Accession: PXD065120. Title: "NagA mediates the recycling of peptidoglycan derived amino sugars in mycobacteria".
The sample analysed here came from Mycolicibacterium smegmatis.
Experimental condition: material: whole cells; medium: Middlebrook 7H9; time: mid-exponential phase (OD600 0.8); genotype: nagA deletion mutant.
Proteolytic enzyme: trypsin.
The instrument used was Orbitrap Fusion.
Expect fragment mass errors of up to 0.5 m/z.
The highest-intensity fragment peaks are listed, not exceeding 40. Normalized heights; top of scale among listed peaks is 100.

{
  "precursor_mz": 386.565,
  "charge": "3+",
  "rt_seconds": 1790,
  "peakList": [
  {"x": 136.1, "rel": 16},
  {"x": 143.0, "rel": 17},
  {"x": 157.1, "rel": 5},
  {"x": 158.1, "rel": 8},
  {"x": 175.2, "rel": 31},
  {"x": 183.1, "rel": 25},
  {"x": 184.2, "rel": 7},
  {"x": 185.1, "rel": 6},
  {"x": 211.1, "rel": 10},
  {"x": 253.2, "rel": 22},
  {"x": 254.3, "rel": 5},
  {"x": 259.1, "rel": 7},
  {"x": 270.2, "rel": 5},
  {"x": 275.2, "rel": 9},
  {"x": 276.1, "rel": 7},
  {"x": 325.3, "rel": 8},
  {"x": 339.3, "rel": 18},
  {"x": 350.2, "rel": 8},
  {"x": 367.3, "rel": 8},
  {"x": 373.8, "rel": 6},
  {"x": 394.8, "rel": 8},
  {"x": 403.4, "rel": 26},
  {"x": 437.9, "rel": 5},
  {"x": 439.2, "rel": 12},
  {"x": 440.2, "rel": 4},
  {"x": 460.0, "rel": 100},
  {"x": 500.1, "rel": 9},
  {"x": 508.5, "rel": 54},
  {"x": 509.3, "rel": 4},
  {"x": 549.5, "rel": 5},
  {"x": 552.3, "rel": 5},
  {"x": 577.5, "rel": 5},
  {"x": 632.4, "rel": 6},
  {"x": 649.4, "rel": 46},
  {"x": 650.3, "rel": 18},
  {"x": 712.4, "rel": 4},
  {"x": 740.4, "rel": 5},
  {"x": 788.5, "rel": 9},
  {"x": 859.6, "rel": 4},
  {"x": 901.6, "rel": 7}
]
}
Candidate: AAPIRPLYTR - 0.99
Mods: none
Formula: C53H88N16O13
Monoisotopic mass: 1156.6717 Da
Intensity explained: 66%
Backbone bonds with an ion: 7 of 9
Protein: Uridylate kinase (pyrH, A0QVD9)
Protein's organism: Mycolicibacterium smegmatis
Observed mass: 1156.673 Da
Peak identities:
136.1: imm. Y
143.0: b2
157.1: y1-18
158.1: y1-17
175.2: y1
259.1: y2-17
339.3: y8^3+
403.4: y6^2+
439.2: y3
440.2: y3 isotope
460.0: y7^2+
508.5: y8^2+
552.3: y4
632.4: y5-17
649.4: y5
650.3: y5 isotope